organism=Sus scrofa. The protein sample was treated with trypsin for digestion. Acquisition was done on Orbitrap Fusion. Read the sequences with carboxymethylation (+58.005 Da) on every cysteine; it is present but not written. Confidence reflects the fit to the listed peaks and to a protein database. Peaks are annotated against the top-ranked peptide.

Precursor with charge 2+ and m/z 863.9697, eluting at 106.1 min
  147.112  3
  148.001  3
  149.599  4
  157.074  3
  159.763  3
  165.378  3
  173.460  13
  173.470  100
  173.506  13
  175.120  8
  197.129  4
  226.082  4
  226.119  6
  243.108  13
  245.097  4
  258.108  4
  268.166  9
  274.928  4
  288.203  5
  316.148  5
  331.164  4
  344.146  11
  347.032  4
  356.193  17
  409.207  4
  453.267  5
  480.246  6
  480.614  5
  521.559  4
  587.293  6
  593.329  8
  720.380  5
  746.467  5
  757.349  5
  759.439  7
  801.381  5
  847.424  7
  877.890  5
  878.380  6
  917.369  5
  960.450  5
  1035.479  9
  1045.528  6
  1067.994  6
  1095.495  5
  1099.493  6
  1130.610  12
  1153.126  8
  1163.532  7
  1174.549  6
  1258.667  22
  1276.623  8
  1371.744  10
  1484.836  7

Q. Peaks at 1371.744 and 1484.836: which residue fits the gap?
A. That is a gap of 113.092, so it matches leucine or isoleucine (L/I) (residue mass 113.084).

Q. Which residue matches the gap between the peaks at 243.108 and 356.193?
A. Gap: 113.085 | Match: leucine or isoleucine (L/I) | Residue mass: 113.084

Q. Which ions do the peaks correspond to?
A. {"175.12": "y1 +R", "288.20": "y2 +L", "759.44": "y6", "1130.61": "y9 +EEL", "1258.67": "y10 +Q", "1371.74": "y11 +L", "1484.84": "y12 +L", "243.11": "b2 +NQ", "356.19": "b3 +L", "226.08": "b2-NH3"}

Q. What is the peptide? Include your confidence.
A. NQLLQEELETLQLR
Posterior probability: 99%
Competing matches: none close